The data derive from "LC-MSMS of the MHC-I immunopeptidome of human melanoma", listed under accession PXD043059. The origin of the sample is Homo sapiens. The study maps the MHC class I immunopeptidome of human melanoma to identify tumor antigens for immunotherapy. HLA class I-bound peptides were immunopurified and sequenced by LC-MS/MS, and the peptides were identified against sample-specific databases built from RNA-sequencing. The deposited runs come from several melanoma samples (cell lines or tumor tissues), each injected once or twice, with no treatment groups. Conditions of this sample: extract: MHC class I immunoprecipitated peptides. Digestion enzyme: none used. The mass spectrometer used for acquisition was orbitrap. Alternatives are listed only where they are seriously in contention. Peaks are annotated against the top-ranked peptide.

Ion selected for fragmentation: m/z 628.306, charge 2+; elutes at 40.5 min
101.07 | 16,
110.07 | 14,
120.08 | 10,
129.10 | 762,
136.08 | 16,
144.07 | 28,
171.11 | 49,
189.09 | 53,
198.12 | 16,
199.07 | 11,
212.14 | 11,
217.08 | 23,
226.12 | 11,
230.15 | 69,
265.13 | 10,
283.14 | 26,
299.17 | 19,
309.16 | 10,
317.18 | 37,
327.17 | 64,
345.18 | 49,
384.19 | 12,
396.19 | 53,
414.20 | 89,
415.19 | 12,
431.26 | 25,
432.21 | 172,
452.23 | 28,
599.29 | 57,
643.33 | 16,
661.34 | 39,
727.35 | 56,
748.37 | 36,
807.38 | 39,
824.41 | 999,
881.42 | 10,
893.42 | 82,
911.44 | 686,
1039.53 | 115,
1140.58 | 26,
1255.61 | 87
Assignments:
y3	452.23
y4	599.29
y5	727.35
y6	824.41
y7	911.44
y8	1039.53
y9	1140.58
b2	217.08
b3	345.18
b4	432.21
y6-NH3	807.38
y7-H2O	893.42
b2-H2O	199.07
b3-H2O	327.17
b4-H2O	414.20
a2	189.09
a3	317.18
precursor	1255.61
internal PQ-CO	198.12
internal TK-H2O	212.14
internal PQ	226.12
internal TK	230.15
internal PQFNR	643.33
Q immonium	101.07
F immonium	120.08
Y immonium	136.08
Suggested sequence: DTKSPQFNRY, probability 99%
PTMs: none; Chemical formula: C55H82N16O18; Calculated mass: 1254.5993 Da; Matched intensity: 72%; Observed mass: 1254.597 Da; Residues the ladder does not order: N8-Y10